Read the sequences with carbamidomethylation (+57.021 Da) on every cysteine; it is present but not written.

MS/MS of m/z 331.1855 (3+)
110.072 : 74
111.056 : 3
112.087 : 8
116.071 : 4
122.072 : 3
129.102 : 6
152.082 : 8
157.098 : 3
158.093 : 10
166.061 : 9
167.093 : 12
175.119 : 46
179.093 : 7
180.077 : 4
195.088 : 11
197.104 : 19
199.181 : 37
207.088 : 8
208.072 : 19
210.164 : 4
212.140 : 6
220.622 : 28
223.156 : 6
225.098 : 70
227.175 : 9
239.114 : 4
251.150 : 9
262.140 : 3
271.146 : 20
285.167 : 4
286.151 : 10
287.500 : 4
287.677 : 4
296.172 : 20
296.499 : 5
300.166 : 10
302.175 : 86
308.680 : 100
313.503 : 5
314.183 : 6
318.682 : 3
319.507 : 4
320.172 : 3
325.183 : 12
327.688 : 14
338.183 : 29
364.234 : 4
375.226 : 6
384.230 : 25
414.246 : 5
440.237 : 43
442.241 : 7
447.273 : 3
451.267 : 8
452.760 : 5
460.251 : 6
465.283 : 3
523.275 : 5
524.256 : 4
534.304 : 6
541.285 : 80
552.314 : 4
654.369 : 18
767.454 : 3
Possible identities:
  SHLITHQR - 50%
  SHLLTHQR - 50%
Matched peaks, taking the likeliest candidate: 110.07 (Imm-H) | 112.09 (Imm-R-NH3) | 158.09 (y1-NH3) | 175.12 (y1) | 197.10 (a2) | 199.18 (int. LI-CO) | 207.09 (b2-H2O) | 220.62 (y3²⁺) | 223.16 (int. HL-CO) | 225.10 (b2) | 227.18 (int. LI) | 239.11 (int. TH) | 251.15 (int. HL) | 262.14 (y4-H2O²⁺) | 271.15 (y4²⁺) | 285.17 (y2-H2O) | 286.15 (y2-NH3) | 302.18 (y7³⁺) | 318.68 (y5-H2O²⁺) | 320.17 (b3-H2O) | 325.18 (p-H2O³⁺) | 327.69 (y5²⁺) | 338.18 (b3) | 364.23 (int. HLI) | 375.23 (y6-H2O²⁺) | 384.23 (y6²⁺) | 440.24 (y3) | 451.27 (b4) | 452.76 (y7²⁺) | 465.28 (int. HLIT) | 523.28 (y4-H2O) | 524.26 (y4-NH3) | 534.30 (b5-H2O) | 541.29 (y4) | 552.31 (b5) | 654.37 (y5) | 767.45 (y6)

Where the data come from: Organism(s): Homo sapiens. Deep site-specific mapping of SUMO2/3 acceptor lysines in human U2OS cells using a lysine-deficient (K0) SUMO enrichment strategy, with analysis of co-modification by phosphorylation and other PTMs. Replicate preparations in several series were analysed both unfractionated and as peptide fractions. The protease used was trypsin. Fragmentation = HCD.